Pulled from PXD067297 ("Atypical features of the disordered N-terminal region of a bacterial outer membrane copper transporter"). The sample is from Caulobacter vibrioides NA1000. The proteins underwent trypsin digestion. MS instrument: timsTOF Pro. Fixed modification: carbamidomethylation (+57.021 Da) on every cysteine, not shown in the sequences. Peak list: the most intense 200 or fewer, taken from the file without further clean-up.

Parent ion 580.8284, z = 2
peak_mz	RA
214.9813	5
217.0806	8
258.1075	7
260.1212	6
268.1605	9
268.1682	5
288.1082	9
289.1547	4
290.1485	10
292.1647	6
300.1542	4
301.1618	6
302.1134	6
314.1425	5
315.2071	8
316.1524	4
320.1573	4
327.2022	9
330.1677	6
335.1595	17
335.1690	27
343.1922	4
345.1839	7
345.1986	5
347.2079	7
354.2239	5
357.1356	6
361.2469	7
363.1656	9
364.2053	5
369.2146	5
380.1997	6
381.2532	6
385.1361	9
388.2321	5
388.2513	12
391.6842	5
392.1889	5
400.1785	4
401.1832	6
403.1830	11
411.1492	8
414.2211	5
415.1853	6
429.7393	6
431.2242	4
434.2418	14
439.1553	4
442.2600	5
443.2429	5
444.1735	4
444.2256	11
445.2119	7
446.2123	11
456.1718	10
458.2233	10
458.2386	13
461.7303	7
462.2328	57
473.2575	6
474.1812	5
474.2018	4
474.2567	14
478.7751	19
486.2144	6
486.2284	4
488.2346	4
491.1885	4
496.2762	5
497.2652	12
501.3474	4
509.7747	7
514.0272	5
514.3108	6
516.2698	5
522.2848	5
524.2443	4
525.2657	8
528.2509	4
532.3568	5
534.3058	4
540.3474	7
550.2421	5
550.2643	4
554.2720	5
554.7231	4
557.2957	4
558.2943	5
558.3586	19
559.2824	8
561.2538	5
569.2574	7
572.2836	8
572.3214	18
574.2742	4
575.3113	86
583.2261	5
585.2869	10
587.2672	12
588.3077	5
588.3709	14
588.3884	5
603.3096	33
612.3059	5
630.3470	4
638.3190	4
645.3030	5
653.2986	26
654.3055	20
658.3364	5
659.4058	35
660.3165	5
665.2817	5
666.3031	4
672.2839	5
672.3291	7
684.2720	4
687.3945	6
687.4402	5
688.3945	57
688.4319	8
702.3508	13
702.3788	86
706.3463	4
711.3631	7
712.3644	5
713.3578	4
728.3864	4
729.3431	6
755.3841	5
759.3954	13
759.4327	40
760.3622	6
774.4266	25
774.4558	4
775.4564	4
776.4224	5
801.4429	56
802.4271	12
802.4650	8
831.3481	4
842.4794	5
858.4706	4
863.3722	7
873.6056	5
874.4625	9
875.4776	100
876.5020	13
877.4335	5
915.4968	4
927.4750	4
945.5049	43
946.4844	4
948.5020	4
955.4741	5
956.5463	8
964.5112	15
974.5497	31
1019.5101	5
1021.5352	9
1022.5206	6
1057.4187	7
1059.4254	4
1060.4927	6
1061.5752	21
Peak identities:
268.1605	b3-H2O
369.2146	b4-H2O
388.2513	y4
403.1830	internal SVTD
478.7751	y10-H2O(2+)
522.2848	y11-H2O(2+)
558.3586	y6
572.3214	parent-NH3(2+)
585.2869	b6-H2O
659.4058	y7
660.3165	b7
755.3841	b8-H2O
774.4266	y8
875.4776	y9
956.5463	y10-H2O
974.5497	y10
1061.5752	y11
Best candidate: VSVTDTGIGIAK
Est. probability: 0.99
Calculated mass: 1159.6449 Da
Matched intensity: 19%
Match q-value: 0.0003
Precursor neutral mass: 1159.642 Da
Probably mixed in: TDADALLDTAR, 2+, precursor 581.29. Ions: b2 217.0806, b5 474.1812, y5 575.3113, b6 587.2672, y6 688.3945, y7 759.4327, y8 874.4625